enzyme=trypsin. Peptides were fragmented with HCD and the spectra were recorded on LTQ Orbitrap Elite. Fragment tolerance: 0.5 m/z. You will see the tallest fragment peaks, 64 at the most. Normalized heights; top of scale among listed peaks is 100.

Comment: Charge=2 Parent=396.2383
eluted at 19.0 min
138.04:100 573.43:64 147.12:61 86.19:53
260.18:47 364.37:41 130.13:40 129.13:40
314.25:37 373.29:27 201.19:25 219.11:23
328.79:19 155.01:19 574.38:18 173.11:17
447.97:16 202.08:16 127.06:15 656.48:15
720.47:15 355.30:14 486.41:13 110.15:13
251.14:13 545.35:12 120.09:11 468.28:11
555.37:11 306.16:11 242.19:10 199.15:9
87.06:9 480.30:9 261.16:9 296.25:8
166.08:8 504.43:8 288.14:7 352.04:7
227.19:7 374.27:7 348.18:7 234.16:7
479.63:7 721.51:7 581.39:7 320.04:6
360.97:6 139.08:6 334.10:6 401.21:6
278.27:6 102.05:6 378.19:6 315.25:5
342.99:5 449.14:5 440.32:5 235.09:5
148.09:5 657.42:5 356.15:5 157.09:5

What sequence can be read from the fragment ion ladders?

At charge 2+, a precursor m/z of 396.2383 gives a neutral mass of 790.462 Da.

y ladder (C-terminus first), start = water + proton (19.018):
y1 147.12: +128.10 = K/Q
y2 260.18: +113.06 = L/I
y3 373.29: +113.11 = L/I
y4 486.41: +113.12 = L/I
y5 573.43: +87.02 = S
y6 720.47: +147.04 = a mass that would fit F, or M(+15.99)
Step from the last y ion to MH+: 71.00 = A

b-ion ladder, read starting at the N-terminus, from a single proton (1.007):
b2 219.11: +218.10 = tentatively A + F, or A + M(+15.99), or C + D, or M + S, order unknown
b3 306.16: +87.05 = S

Partial sequence: A(147.04 Da)SLLL(K/Q). L = Leu or Ile.

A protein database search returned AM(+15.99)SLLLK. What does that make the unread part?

The gap of 147.04 is M(+15.99), calculated 147.035.
Total: 790.462 Da calculated, 790.462 Da from the precursor.

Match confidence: 99%
Annotated peaks:
m/z 86.19: imm L/I
m/z 129.13: y1-H2O
m/z 130.13: y1-NH3
m/z 147.12: y1
m/z 219.11: b2
m/z 242.19: y2-H2O
m/z 260.18: y2
m/z 288.14: b3-H2O
m/z 306.16: b3
m/z 355.30: y3-H2O
m/z 373.29: y3
m/z 374.27: y3 isotope
m/z 401.21: b4-H2O
m/z 486.41: y4
m/z 555.37: y5-H2O
m/z 573.43: y5
m/z 574.38: y5 isotope
m/z 720.47: y6
m/z 721.51: y6 isotope